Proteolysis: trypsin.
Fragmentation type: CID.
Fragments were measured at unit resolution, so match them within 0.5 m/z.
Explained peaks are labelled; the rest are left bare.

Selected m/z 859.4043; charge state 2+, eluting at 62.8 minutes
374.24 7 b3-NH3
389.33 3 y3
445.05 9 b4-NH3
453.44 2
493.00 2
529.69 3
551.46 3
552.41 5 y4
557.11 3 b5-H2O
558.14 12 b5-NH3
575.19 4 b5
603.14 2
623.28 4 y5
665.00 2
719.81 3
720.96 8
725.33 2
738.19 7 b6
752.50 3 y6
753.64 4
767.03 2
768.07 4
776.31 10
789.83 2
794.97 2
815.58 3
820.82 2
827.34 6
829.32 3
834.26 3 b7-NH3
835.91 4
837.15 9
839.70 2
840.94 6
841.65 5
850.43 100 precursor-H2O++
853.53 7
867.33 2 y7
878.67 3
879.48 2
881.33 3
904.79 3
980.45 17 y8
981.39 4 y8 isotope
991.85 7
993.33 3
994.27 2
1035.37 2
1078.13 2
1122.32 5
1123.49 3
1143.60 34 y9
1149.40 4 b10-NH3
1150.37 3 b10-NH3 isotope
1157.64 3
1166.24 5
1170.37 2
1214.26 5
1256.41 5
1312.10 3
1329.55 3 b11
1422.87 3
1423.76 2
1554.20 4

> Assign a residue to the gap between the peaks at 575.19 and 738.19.
Observed difference: 163.00. Matching residue: tyrosine (Y). Residue mass: 163.06.

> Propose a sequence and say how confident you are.
QDM[Oxidation]ALYLDEAYLEK [0.99]